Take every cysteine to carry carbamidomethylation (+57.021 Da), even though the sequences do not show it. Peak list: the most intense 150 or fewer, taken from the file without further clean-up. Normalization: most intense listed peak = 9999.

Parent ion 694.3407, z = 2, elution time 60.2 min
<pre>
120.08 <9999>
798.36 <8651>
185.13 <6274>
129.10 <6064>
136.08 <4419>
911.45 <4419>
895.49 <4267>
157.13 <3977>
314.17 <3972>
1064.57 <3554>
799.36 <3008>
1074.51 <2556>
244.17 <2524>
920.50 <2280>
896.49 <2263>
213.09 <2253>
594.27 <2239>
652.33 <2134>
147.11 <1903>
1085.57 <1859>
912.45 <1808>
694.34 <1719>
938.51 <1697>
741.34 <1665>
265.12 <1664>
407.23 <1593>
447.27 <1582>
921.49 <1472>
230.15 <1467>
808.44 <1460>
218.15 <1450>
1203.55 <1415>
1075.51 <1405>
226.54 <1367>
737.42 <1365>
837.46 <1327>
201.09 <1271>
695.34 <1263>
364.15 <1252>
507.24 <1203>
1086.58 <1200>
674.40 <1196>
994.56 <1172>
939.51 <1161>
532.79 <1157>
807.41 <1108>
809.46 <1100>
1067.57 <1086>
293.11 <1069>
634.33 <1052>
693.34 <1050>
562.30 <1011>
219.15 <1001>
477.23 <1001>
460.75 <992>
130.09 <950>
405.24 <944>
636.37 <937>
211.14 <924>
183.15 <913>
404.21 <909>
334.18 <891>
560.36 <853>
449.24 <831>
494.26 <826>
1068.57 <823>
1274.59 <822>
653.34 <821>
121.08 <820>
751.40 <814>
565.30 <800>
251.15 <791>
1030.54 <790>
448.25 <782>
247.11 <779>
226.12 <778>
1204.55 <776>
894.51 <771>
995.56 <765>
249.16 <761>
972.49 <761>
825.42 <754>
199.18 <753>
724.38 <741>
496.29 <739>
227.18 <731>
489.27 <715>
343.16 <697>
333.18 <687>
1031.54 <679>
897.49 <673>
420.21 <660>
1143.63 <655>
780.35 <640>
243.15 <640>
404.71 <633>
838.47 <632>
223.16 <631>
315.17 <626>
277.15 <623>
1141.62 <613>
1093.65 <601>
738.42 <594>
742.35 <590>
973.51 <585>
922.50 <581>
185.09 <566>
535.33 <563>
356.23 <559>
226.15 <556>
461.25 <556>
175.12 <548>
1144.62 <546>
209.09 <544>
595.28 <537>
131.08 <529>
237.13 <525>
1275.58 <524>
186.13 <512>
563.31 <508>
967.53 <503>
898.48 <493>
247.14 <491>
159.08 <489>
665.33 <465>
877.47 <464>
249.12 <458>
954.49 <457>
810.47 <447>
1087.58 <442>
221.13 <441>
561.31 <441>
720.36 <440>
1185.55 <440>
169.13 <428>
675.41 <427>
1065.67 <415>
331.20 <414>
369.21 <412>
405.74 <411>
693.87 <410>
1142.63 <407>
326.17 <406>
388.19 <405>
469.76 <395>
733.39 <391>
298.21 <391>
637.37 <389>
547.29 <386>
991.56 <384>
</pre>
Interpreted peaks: 147.11 (y1 +K) | 218.15 (y2 +A) | 333.18 (y3 +D) | 420.21 (y4 +S) | 507.24 (y5 +S) | 594.27 (y6 +S) | 741.34 (y7 +F) | 798.36 (y8 +G) | 911.45 (y9 +L) | 1074.51 (y10 +Y) | 1203.55 (y11 +E) | 1274.59 (y12 +A) | 185.13 (b2 +LA) | 314.17 (b3 +E) | 477.23 (b4 +Y) | 129.10 (y1-H2O) | 130.09 (y1-NH3) | 780.35 (y8-H2O) | 1185.55 (y11-H2O) | 157.13 (a2) | 449.24 (a4) | 694.34 (p++) | 201.09 (int(AE)) | 249.16 (int(YL-CO)) | 265.12 (int(EY-CO)) | 277.15 (int(YL)) | 293.11 (int(EY)) | 364.15 (int(AEY)) | 120.08 (imm(F)) | 136.08 (imm(Y)) | 121.08 (imm(F) iso1) | 186.13 (b2 iso1) | 315.17 (b3 iso1) | 595.28 (y6 iso1) | 742.35 (y7 iso1) | 799.36 (y8 iso1) | 912.45 (y9 iso1) | 1075.51 (y10 iso1) | 1204.55 (y11 iso1)
Best candidate: LAEYLGFSSSDAK
Reliability: very strong, 99%
Close rivals: none
Mods: none
Theoretical neutral mass: 1386.6667 Da
Bond coverage: 12 of 12
Protein's organism: Fervidobacterium pennivorans
Precursor neutral mass: 1386.667 Da
Residues whose order the peaks leave open: none
Apparently also in the isolation window: LPVHINYTFVSATTKYPK/3 at m/z 693.71, with 211.14 (b2) | 244.17 (y2) | 407.23 (y3) | 447.27 (b4) | 560.36 (b5) | 636.37 (y5) | 674.40 (b6) | 737.42 (y6) | 837.46 (b7) | 895.49 (y8) | 938.51 (b8) | 994.56 (y9) | 1085.57 (b9) | 1141.62 (y10)

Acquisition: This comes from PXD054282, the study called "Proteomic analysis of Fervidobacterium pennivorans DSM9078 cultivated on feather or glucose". Sample organism: Fervidobacterium pennivorans DSM 9078. Sample details: strain: DSM 9078; genome: CP003260. Proteolytic enzyme: trypsin. Note that the instrument was Orbitrap Exploris 480.